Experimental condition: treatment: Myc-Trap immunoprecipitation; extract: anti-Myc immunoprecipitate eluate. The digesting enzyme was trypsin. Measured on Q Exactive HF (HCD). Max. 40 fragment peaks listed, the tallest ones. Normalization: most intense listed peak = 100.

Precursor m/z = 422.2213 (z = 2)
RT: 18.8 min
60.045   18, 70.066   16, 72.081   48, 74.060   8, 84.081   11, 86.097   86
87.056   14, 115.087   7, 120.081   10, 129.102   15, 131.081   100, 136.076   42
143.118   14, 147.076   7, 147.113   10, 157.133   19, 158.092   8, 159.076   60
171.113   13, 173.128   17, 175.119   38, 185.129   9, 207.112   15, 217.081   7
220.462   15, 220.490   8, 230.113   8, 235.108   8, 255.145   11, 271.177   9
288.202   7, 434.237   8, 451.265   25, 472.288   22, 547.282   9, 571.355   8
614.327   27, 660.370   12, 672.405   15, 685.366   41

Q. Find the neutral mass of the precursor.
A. 842.428 Da. Working: subtract the proton mass 1.00728 from the m/z, then multiply by 2.

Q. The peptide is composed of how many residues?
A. Residue count: 7.

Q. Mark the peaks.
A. 175.119 y1 +R | 288.202 y2 +L | 451.265 y3 +Y | 614.327 y4 +Y | 685.366 y5 +A | 159.076 b2 +SA | 230.113 b3 +A | 158.092 y1-17 | 271.177 y2-17 | 434.237 y3-17 | 60.045 a1 | 131.081 a2 | 207.112 int(AY-28) | 235.108 int(AY) | 86.097 imm(L/I) | 136.076 imm(Y)

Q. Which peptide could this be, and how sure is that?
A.
#1 SAAYYLR - highly likely
#2 TGAYYLR - less likely

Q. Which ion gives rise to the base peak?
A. The ion a2 accounts for m/z 131.081: the first 2 residues (SA), charge 1+, minus CO.